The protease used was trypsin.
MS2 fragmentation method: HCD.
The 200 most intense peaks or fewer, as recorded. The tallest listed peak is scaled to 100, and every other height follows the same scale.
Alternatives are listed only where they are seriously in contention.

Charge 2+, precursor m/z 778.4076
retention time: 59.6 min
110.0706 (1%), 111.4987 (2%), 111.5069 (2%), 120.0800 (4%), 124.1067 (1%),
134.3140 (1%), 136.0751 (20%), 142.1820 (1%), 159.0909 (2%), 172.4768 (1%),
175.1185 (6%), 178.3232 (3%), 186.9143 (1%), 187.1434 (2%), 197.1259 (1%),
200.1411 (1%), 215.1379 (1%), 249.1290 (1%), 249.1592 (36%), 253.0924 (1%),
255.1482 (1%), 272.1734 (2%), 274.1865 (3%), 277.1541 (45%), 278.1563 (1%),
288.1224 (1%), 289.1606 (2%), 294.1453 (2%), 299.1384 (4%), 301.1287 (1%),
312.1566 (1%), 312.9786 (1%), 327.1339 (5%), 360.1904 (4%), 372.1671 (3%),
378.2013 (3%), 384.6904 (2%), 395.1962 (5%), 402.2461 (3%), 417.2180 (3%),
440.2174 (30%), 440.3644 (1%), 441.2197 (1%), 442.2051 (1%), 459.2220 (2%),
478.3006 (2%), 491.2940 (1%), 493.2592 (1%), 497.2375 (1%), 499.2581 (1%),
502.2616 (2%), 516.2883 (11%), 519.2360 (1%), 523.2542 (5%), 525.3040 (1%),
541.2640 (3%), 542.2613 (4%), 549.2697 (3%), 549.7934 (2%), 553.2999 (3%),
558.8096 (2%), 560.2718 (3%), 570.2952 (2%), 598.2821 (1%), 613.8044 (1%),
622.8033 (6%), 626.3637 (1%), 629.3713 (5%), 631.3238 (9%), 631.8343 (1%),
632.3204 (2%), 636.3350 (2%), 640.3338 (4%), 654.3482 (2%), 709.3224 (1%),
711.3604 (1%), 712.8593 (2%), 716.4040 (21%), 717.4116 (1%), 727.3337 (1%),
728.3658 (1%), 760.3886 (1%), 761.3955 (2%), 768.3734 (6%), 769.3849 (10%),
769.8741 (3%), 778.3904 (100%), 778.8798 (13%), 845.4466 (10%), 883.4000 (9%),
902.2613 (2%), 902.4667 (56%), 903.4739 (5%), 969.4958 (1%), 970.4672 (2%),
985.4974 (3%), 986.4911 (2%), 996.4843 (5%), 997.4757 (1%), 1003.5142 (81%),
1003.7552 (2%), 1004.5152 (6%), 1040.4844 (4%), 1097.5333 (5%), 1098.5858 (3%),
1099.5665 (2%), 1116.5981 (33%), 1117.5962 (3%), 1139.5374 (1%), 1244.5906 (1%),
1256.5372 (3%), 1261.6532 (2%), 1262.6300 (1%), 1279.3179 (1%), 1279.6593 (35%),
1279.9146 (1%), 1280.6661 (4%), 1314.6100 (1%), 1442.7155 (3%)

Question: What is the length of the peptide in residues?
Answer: The peptide is 13 residues long.

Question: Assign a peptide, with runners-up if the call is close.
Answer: IYYLTGESLNQVR (confident)

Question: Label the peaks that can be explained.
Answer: 136.0751 (imm Y), 175.1185 (y1), 187.1434 (internal LT-CO), 197.1259 (internal LT-H2O), 215.1379 (internal LT), 249.1592 (a2), 274.1865 (y2), 277.1541 (b2), 278.1563 (b2 isotope), 299.1384 (internal YY-CO), 327.1339 (internal YY), 360.1904 (internal YLT-H2O), 378.2013 (internal YLT), 402.2461 (y3), 440.2174 (b3), 441.2197 (b3 isotope), 493.2592 (y9-H2O 2+), 499.2581 (y4-NH3), 502.2616 (y9 2+), 516.2883 (y4), 525.3040 (a4), 541.2640 (internal YYLT), 549.7934 (y10-H2O 2+), 553.2999 (b4), 629.3713 (y5), 631.3238 (y11-H2O 2+), 636.3350 (b5-H2O), 640.3338 (y11 2+), 654.3482 (b5), 712.8593 (y12-H2O 2+), 716.4040 (y6), 717.4116 (y6 isotope), 845.4466 (y7), 902.4667 (y8), 903.4739 (y8 isotope), 985.4974 (y9-H2O), 1003.5142 (y9), 1004.5152 (y9 isotope), 1098.5858 (y10-H2O), 1099.5665 (y10-NH3), 1116.5981 (y10), 1117.5962 (y10 isotope), 1261.6532 (y11-H2O), 1262.6300 (y11-NH3), 1279.6593 (y11), 1280.6661 (y11 isotope), 1442.7155 (y12)

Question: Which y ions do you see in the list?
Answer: y1, y2, y3, y4, y5, y6, y7, y8, y9, y10, y11 and y12.